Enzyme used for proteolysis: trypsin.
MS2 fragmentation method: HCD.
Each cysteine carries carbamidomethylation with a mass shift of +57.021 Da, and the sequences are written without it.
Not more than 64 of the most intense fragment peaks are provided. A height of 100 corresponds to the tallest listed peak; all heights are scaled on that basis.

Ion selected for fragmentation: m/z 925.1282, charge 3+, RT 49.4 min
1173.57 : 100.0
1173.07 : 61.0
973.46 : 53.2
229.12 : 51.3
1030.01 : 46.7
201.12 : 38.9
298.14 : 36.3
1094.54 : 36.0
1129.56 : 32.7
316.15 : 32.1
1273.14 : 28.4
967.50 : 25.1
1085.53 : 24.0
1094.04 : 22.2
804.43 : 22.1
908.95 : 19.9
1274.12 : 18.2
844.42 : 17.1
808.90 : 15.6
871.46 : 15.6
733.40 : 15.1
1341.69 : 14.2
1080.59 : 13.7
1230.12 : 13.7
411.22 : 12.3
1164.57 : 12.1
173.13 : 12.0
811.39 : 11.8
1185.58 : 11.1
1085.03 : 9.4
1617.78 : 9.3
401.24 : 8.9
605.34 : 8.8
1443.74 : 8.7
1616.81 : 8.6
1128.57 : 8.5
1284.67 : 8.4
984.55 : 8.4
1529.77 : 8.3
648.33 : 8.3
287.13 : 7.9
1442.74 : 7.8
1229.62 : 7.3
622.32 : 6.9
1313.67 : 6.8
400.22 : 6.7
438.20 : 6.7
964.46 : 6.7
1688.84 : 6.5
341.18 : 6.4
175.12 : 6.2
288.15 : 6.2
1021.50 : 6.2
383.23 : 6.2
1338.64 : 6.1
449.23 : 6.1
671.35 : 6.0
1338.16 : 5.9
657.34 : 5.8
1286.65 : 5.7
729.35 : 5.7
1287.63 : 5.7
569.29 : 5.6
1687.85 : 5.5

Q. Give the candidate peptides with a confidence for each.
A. VESISAQLEEASSTGGFLYAQNSTKR
Certainty: firm

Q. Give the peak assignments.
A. y1 at 175.12; a2 at 201.12; b2 at 229.12; SAQ internal at 287.13; a3 at 288.15; b3-H2O at 298.14; b3 at 316.15; ISAQ internal at 400.22; b4-H2O at 411.22; b6-H2O at 569.29; y5 at 605.34; y12(2+) at 671.35; y6 at 733.40; y7 at 804.43; y15(2+) at 808.90; y16(2+) at 844.42; y17(2+) at 908.95; y18-H2O(2+) at 964.46; y8 at 967.50; y18(2+) at 973.46; y19-NH3(2+) at 1021.50; y19(2+) at 1030.01; y9 at 1080.59; y20-H2O(2+) at 1085.03; y20-NH3(2+) at 1085.53; y20(2+) at 1094.04; y20(2+) M+1 at 1094.54; y21(2+) at 1129.56; y22-NH3(2+) at 1164.57; y22(2+) at 1173.07; y22(2+) M+1 at 1173.57; y23(2+) at 1229.62; y23(2+) M+1 at 1230.12; y11 at 1284.67; y12 at 1341.69; y13 at 1442.74; y13 M+1 at 1443.74; y14 at 1529.77; y15 at 1616.81; y16 at 1687.85; y16 M+1 at 1688.84